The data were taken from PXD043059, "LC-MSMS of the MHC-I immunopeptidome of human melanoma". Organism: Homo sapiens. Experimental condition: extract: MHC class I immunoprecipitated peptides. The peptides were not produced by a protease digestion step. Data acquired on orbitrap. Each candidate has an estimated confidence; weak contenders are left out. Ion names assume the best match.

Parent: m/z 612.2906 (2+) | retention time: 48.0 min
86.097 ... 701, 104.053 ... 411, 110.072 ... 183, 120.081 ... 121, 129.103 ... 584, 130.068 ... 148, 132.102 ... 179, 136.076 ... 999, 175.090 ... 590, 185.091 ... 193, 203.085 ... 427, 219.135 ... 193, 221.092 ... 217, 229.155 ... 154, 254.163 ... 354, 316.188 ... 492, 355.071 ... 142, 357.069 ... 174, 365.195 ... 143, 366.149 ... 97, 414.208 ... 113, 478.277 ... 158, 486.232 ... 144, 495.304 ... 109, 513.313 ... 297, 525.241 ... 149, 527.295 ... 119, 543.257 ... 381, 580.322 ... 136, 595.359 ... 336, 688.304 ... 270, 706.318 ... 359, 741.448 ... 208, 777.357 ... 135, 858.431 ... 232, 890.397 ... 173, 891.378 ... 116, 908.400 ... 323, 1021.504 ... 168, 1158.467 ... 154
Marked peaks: 132.102 = y(1) | 219.135 = y(2) | 316.188 = y(3) | 858.431 = y(8) | 1021.504 = y(9) | 203.085 = b(2) | 366.149 = b(3) | 908.400 = b(8) | 891.378 = b(8)-NH3 | 175.090 = a(2) | 185.091 = int PS | 221.092 = int YG | 414.208 = int GNNK | 486.232 = int NNKE | 86.097 = imm(L/I) | 104.053 = imm(M) | 136.076 = imm(Y)
Peptide call: MAYGNNKEPSL (99%)
Calculated mass: 1222.5652 Da | Precursor error: +1.2 ppm | Matched intensity: 53% | Backbone bonds with an ion: 5 of 10 | From protein: Protein MON2 homolog (MON2, Q7Z3U7) | Protein positions: 782-792 | Protein's organism: Homo sapiens | Measured neutral mass: 1222.567 Da